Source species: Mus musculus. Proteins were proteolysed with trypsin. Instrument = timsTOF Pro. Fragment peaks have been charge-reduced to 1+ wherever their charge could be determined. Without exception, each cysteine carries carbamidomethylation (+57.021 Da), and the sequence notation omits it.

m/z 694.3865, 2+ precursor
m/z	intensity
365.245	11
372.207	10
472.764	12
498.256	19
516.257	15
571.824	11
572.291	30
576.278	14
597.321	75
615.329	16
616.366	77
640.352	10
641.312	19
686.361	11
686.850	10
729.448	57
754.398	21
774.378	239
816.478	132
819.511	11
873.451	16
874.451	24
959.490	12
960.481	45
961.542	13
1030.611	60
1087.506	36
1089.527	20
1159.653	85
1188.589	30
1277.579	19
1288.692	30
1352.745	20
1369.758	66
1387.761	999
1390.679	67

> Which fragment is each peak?
y5 at 616.37; y6 at 729.45; y7 at 816.48; y8 at 1030.61; y9 at 1159.65; y10 at 1288.69; b4 at 572.29; b5-H2O at 641.31; b6-H2O at 754.40; precursor at 1387.76

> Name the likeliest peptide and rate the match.
VEEK[hydroxyisobutyryl]SIDLIQK, fairly confident, 90%

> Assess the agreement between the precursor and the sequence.
The m/z should be 694.3876 in theory, so the error is -1.6 ppm.

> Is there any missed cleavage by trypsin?
None present.